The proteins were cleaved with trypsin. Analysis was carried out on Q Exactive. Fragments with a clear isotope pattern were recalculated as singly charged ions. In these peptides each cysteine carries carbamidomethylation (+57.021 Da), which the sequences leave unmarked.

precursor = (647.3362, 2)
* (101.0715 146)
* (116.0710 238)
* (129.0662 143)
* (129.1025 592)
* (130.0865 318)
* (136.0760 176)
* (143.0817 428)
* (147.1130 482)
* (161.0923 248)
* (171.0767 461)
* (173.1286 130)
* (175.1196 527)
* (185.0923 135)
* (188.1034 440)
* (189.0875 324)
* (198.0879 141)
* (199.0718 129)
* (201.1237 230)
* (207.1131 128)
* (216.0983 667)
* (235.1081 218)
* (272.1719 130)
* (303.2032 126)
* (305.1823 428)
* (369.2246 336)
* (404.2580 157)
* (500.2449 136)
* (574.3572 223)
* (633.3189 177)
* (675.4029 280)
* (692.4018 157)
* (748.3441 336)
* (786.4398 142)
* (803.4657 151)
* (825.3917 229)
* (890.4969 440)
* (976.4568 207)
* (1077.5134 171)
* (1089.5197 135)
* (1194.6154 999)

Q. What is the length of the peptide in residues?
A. Peptide length = 13 residues.

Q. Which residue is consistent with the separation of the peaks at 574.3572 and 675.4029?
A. Measured gap 101.0457 versus residue mass 101.0477: a match to threonine (T).

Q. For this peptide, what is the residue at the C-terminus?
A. Lysine (K)

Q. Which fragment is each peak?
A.
147.11 → y1 +K
305.18 → y3 +GT
574.36 → y6 +GLV
675.40 → y7 +T
803.47 → y8 +Q
890.50 → y9 +S
189.09 → b2 +ST
129.10 → y1-18
130.09 → y1-17
786.44 → y8-17
171.08 → b2-18
161.09 → a2
101.07 → immonium Q

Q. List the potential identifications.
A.
- STNTSQTGLVGTK	confident

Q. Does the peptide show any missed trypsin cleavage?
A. No site was missed.